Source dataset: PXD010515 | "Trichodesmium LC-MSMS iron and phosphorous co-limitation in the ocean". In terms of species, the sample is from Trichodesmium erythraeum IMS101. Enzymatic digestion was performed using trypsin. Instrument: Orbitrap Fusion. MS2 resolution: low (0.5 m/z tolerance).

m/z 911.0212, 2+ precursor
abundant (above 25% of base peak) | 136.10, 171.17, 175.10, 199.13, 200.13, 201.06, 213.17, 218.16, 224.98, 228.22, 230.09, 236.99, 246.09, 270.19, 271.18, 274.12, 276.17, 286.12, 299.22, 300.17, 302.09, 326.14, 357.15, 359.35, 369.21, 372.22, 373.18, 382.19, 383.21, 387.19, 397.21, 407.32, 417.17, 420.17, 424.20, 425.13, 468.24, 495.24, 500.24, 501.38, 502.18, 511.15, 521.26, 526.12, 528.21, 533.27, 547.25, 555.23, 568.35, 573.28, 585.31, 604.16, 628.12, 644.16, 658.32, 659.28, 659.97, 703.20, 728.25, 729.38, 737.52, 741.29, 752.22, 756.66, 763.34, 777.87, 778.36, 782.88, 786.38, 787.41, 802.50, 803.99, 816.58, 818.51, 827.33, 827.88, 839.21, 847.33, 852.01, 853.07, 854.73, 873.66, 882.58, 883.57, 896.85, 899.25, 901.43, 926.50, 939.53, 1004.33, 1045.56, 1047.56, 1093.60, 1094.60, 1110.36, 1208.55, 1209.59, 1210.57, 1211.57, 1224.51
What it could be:
#1 VVIGMIDPNPLVAGAGVAK - confident
Theoretical neutral mass: 1820.0230 Da; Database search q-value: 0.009; Protein match: Riboflavin biosynthesis protein RibD (Tery_1661, Q114Z2)
Peak labels: y12+ 1093.60; y7+ 573.28; b7+ 728.25; y2-H2O+ 200.13; b2+ 199.13; a2+ 171.17; y10+ 882.58; y6+ 502.18; b9+ 939.53; y12++ 547.25; y3-H2O+ 299.22; b4+ 369.21; y2+ 218.16; y13+ 1208.55; b5+ 500.24; b7+ M+1 729.38